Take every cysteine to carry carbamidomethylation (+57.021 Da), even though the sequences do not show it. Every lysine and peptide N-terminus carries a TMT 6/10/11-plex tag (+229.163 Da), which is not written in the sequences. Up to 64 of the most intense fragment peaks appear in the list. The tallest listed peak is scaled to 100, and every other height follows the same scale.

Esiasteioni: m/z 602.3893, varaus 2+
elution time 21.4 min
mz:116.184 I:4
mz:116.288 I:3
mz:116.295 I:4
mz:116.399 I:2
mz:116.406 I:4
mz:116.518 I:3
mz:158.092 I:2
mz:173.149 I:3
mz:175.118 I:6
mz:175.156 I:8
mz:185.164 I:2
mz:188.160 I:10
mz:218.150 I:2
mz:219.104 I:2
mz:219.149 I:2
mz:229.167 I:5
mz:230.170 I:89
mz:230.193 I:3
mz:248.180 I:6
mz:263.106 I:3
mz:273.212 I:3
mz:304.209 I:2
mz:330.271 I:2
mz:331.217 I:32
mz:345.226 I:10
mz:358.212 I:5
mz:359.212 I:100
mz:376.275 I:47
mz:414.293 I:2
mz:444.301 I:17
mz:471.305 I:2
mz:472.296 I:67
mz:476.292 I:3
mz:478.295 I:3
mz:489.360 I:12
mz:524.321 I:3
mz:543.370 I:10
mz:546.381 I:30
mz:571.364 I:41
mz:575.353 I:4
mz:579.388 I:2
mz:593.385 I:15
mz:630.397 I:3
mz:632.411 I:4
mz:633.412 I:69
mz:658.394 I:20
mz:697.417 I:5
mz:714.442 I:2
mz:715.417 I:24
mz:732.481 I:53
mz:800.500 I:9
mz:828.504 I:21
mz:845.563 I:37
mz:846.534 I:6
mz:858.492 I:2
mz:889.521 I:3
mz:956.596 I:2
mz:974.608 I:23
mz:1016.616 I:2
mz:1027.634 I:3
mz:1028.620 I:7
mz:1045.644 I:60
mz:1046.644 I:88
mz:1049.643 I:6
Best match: EIVSGLK [more likely than not, 80%]; or ELVSGIK [less likely, 20%]
Precursor neutral mass: 1202.764 Da
Interpreted peaks for the leading candidate: 230.17 is whole tag | 331.22 is a1 | 359.21 is b1 | 376.28 is y1 | 444.30 is a2 | 472.30 is b2 | 489.36 is y2 | 543.37 is a3 | 546.38 is y3 | 571.36 is b3 | 593.39 is p-H2O²⁺ | 630.40 is a4 | 633.41 is y4 | 658.39 is b4 | 715.42 is b5 | 732.48 is y5 | 828.50 is b6 | 845.56 is y6

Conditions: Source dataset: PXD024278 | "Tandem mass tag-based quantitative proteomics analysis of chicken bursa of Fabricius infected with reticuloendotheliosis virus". Organism: Gallus gallus. The sample: strain: specific-pathogen-free chicken; material: bursa of Fabricius; fraction: 5. Proteolysis was carried out with trypsin. Instrument: Q Exactive Plus; fragmentation: HCD.